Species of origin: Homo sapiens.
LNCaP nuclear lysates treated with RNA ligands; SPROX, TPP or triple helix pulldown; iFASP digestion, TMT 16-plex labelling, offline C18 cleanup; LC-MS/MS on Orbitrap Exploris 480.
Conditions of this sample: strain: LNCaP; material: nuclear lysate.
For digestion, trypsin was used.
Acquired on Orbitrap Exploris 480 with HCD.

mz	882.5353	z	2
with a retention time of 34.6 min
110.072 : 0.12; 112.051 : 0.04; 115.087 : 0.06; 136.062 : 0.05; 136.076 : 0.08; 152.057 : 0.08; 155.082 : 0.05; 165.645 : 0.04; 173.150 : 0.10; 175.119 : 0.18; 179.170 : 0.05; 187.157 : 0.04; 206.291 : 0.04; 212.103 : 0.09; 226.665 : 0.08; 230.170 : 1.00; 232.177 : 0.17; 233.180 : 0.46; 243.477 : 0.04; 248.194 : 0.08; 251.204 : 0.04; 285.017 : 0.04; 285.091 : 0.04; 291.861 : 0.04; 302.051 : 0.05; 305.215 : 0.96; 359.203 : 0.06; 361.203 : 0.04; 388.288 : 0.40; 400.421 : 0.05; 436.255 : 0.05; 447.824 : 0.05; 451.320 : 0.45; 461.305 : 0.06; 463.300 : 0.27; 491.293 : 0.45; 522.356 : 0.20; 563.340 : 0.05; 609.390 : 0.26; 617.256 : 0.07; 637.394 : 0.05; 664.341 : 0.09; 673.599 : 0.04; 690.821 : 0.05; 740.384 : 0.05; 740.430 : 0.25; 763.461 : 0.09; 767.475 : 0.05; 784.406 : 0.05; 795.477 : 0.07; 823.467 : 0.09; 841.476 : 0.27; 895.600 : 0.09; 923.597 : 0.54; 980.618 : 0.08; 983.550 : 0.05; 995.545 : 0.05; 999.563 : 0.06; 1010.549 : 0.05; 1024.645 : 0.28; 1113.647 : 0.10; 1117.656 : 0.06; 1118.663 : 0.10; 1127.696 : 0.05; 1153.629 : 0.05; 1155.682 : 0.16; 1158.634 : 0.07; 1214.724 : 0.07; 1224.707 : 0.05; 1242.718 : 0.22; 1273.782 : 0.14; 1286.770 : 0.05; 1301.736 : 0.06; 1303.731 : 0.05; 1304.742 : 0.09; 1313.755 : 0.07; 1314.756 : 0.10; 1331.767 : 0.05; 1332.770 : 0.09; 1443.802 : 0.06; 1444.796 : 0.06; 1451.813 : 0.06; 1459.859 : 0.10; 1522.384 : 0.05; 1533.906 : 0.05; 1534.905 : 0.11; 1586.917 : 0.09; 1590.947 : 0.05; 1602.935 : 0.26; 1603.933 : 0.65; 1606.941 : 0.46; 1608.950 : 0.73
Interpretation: (tmtpro)-WK(tmtpro)TMSAK(tmtpro) [0.99]
Mods: a TMTpro tag on the N-terminus, a TMTpro tag on K2 and a TMTpro tag on K7 | Theoretical neutral mass: 1763.0585 Da | Backbone bonds with an ion: 6 of 6 | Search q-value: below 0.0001 | Residues the ladder does not order: none
Fragment matches:
  451.320 y1
  522.356 y2
  609.390 y3
  740.430 y4
  841.476 y5
  1273.782 y6
  637.394 y6 2+
  491.293 b1
  923.597 b2
  1024.645 b3
  1155.682 b4
  1242.718 b5
  1313.755 b6
  823.467 y5-H2O
  1224.707 b5-H2O
  463.300 a1
  895.600 a2
  1127.696 a4
  1214.724 a5
  305.215 tag ion
  1314.756 b6 isotope